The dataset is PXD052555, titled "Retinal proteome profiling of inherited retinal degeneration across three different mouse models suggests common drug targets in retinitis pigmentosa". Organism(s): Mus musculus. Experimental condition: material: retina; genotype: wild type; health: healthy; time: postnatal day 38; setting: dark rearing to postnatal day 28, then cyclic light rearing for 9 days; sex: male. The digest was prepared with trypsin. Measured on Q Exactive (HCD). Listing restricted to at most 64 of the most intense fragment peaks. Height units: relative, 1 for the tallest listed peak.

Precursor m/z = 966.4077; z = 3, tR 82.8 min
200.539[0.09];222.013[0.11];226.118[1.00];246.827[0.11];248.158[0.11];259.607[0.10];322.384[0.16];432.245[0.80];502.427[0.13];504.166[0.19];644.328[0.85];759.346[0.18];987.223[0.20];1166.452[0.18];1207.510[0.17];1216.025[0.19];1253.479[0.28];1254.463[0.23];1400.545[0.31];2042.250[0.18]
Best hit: (ac)-AEPQPASSGLTDETAFSC(cam)C(cam)SDPDPSTK (high, 90%)
Mods: acetylation on the N-terminus, carbamidomethylation on C18 and carbamidomethylation on C19
Elemental formula: C118H181N31O50S2
Error: -0.1 ppm
Share of listed intensity explained: 67%
Bonds covered: 7 of 26
Protein match: Lactoylglutathione lyase (Glo1, Q9CPU0)
Protein positions: 2-28
Species: Mus musculus
Observed mass: 2896.201 Da
Order not shown by the fragments: A1-A15, C18-S20, P22-D23, P24-S25, T26-K27
Fragment ions: y2 = 248.158 | y4 = 432.245 | y6 = 644.328 | y7 = 759.346 | y10 = 1166.452 | y11 = 1253.479 | y12 = 1400.545 | internal-PQ = 226.118